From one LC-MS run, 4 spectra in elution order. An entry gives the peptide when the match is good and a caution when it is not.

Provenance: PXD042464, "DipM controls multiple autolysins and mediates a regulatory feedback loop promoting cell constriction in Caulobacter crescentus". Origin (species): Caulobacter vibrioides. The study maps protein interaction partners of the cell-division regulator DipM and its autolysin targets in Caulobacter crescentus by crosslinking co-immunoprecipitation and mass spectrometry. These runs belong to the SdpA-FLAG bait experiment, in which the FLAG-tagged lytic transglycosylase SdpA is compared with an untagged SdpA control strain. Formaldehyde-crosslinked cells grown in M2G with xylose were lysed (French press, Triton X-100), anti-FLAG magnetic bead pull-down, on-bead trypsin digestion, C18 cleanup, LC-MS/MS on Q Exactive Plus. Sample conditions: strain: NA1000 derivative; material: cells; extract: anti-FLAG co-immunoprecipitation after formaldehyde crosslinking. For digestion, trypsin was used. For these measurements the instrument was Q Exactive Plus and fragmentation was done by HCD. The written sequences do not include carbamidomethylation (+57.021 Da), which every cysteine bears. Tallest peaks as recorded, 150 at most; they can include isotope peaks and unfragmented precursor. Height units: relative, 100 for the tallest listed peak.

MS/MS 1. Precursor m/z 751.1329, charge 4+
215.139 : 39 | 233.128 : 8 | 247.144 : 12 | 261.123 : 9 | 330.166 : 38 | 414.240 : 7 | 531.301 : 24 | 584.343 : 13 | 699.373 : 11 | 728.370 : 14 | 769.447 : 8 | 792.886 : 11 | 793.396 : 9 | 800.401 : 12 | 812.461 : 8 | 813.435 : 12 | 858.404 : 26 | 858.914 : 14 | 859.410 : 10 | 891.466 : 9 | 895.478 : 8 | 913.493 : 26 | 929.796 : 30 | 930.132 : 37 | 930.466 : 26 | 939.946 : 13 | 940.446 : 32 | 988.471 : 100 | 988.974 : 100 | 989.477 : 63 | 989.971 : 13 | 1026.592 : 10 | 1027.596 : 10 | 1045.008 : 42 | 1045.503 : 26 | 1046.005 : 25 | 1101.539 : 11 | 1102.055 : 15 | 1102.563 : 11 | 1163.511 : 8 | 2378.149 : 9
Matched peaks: y4 = 531.301; y7 = 813.435; y12^2 = 728.370; y13^2 = 792.886; y14^2 = 858.404; y15^2 = 939.946; y16^2 = 988.471; y17^2 = 1045.008; y18^2 = 1101.539; y23^3 = 891.466; y24^3 = 929.796; b2 = 215.139; b3 = 330.166; b8 = 800.401; b9 = 913.493; b10 = 1026.592; b9-H2O = 895.478; PY-CO internal = 233.128; PY internal = 261.123; y24^3 isotope = 930.132; y24^3 2nd isotope = 930.466; y16^2 isotope = 988.974; y16^2 2nd isotope = 989.477; y16^2 3rd isotope = 989.971; b10 isotope = 1027.596; y17^2 isotope = 1045.503; y17^2 2nd isotope = 1046.005
Best candidate: TLDLGGDKLLPYMELEREDNPALGWR
Chance of being right: 0.90
Could also be: -
Mass error: +0.3 ppm
Share of listed intensity explained: 82%
Order taken from the database: T1-L2, L4-K8, L15-D19, N20-A22, L23-R26

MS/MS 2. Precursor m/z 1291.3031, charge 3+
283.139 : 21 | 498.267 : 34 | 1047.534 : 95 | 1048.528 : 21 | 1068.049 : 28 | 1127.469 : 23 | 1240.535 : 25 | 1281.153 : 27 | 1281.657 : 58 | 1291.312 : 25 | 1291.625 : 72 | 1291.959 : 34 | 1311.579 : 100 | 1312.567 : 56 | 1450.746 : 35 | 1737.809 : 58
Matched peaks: y9 = 1047.534; y13 = 1450.746; y20^2 = 1068.049; y24^2 = 1281.153; b8 = 1127.469; b9 = 1240.535; b10 = 1311.579; b14 = 1737.809; PGQ internal = 283.139; y9 isotope = 1048.528; y24^2 isotope = 1281.657
Best candidate: WFDTNYHYLAPELSPGQAFALTSSKPVDEFLEAK
Chance of being right: 0.60
Could also be: -

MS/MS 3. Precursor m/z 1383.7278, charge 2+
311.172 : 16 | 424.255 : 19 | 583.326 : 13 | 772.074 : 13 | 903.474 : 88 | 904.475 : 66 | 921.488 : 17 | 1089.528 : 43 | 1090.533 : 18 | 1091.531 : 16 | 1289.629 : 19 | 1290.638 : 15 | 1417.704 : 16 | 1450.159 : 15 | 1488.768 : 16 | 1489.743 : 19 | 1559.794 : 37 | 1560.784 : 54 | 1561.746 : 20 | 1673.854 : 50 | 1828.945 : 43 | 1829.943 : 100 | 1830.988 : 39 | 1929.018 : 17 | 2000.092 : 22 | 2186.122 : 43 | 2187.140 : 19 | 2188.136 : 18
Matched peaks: y8 = 903.474; y10 = 1089.528; y12 = 1289.629; y13 = 1417.704; y14 = 1488.768; y15 = 1559.794; y18 = 1828.945; PVN internal = 311.172; PVNI internal = 424.255; y8 isotope = 904.475; y10 isotope = 1090.533; y10 2nd isotope = 1091.531; y12 isotope = 1290.638
Best candidate: GTPVNIGEAVGVIAAQSIGEPGTQLTMR
Chance of being right: 0.90
Could also be: -
Mass error: +1.0 ppm
Share of listed intensity explained: 47%
Order taken from the database: G1-V10, G11-I13, S17-I18, G19-E20, P21-R28

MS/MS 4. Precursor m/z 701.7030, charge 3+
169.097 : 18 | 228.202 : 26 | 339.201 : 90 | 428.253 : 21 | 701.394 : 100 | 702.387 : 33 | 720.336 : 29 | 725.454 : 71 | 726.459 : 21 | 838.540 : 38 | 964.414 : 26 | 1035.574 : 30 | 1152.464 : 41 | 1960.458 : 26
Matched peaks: y6 = 720.336; y8 = 964.414; y10 = 1152.464; b4 = 428.253; b7 = 725.454; b8 = 838.540; b7 isotope = 726.459
Best candidate: ALKDIIAILGMDELSEEDK
Chance of being right: 0.90
Could also be: -
Mass error: +2.6 ppm
Share of listed intensity explained: 43%
Order taken from the database: A1-D4, I5-A7, G10-M11, D12-E13, L14-K19